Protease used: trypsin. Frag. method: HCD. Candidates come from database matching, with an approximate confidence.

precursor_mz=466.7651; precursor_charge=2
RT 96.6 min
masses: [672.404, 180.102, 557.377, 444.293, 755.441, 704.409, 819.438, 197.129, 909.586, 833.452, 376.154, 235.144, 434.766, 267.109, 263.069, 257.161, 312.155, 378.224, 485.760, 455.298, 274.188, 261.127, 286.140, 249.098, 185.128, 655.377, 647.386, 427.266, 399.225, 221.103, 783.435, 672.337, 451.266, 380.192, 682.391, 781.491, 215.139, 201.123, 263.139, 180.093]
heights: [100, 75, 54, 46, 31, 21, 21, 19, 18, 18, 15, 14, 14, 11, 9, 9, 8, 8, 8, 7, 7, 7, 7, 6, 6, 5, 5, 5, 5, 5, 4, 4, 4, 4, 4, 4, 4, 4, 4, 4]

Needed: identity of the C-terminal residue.
It is arginine (R).

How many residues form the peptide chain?
Number of residues: 8.

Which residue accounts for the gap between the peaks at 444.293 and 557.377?
Measured gap 113.084 versus residue mass 113.084: a match to leucine or isoleucine (L/I).

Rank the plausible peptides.
LM(+15.99)DLGLVR
Confidence: almost certain

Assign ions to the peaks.
274.188	y2
444.293	y4
557.377	y5
672.404	y6
819.438	y7
261.127	b2
376.154	b3
257.161	y2-NH3
427.266	y4-NH3
655.377	y6-NH3
755.441	y7-CH4SO
197.129	b2-CH4SO
312.155	b3-CH4SO
434.766	precursor-CH4SO^2
263.069	int(M(+15.99)D)
286.140	int(DLG)
399.225	int(DLGL)
Another precursor seems to contribute: AIIEHEGPVYLR/3 at m/z 466.26, with b2 185.128, y3 451.266, y5 647.386, y6 704.409, y7 833.452